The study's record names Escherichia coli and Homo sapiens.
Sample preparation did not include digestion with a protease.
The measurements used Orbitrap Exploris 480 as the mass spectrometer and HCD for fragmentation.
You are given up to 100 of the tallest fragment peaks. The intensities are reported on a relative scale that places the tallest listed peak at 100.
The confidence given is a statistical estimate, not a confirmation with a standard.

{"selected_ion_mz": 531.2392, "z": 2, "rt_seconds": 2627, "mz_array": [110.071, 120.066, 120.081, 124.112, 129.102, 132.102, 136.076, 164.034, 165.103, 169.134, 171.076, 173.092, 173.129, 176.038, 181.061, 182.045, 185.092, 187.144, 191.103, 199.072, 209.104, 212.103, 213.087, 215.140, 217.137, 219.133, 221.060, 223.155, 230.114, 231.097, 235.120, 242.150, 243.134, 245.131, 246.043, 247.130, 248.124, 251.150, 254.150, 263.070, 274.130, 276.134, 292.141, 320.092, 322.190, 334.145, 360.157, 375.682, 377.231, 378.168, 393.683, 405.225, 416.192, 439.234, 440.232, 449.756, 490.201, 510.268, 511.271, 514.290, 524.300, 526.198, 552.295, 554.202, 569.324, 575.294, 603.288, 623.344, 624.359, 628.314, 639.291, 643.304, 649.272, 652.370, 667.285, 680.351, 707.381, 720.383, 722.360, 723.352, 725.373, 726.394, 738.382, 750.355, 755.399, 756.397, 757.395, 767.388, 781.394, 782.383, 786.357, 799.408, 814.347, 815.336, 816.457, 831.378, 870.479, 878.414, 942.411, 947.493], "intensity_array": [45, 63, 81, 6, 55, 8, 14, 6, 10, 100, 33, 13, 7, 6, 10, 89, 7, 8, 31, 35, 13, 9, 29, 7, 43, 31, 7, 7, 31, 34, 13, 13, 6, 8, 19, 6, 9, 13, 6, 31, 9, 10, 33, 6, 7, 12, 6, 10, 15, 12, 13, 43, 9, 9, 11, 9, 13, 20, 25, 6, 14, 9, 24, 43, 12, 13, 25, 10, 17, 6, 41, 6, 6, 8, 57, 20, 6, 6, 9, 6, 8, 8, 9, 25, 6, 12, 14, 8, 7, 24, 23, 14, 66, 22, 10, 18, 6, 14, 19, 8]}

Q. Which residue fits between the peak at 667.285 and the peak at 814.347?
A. The interval measures 147.062 and matches phenylalanine (F), residue mass 147.068.

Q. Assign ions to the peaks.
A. {"110.071": "imm. H", "120.066": "y1", "120.081": "imm. F", "199.072": "b2-CH4SO", "230.114": "y2-H2O", "231.097": "y2-NH3", "248.124": "y2", "263.070": "b2", "292.141": "GPH internal", "320.092": "b3", "334.145": "b6++", "378.168": "y3-NH3", "405.225": "GPHI internal", "490.201": "b5-CH4SO", "554.202": "b5", "603.288": "b6-CH4SO", "628.314": "y5-NH3", "639.291": "a6", "649.272": "b6-H2O", "667.285": "b6", "725.373": "y6-NH3", "750.355": "b7-CH4SO", "781.394": "y7-H2O", "782.383": "y7-NH3", "786.357": "a7", "799.408": "y7", "814.347": "b7", "878.414": "b8-CH4SO", "942.411": "b8"}

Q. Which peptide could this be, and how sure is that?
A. DM[Oxidation]GPHIFQT - confident, 99%

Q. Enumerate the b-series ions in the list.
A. b2, b3, b5, b6, b7 and b8.

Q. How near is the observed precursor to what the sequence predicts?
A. Expected m/z 531.2397; deviation -0.9 ppm.

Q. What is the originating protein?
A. Proteasome subunit alpha type-1 (PSMA1, P25786, Homo sapiens), residues 139 to 147.

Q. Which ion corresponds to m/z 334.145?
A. The ion b6++ accounts for m/z 334.145: the first 6 residues (DMGPHI), charge 2+.